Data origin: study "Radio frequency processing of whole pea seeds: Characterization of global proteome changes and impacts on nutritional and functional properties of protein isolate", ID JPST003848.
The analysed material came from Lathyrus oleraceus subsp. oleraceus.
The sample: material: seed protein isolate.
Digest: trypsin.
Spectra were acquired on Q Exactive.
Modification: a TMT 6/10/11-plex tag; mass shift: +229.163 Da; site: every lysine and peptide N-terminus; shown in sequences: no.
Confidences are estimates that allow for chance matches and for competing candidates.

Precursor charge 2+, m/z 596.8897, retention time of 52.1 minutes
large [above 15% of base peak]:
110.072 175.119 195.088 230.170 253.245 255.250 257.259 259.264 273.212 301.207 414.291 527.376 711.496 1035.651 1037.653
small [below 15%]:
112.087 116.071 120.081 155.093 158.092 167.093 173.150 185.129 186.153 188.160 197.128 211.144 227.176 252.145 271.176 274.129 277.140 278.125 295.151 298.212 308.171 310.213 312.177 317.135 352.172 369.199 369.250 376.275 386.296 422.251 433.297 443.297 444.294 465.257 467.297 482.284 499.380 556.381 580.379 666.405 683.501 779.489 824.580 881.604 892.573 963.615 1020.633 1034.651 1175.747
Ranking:
1. AIIAILGHR, probability 99%
PTMs: only the fixed ones | Molecular formula: C52[13C]4H98N15[15N]O12 | Calculated mass: 1191.7655 Da | Precursor error: -0.5 ppm | Backbone bonds with an ion: 7 of 8 | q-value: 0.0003 | Residues whose order the peaks leave open: A4-I5
Fragment assignments:
110.07 → imm(H)
112.09 → imm(R-NH3)
158.09 → y1-NH3
175.12 → y1
230.17 → cleaved tag
273.21 → a1
295.15 → y2-NH3
298.21 → int. IIA
301.21 → b1
308.17 → int. LGH
312.18 → y2
352.17 → y3-NH3
369.20 → y3
386.30 → a2
414.29 → b2
465.26 → y4-NH3
482.28 → y4
499.38 → a3
527.38 → b3
666.41 → y6
683.50 → a5
711.50 → b5
779.49 → y7
824.58 → b6
881.60 → b7
892.57 → y8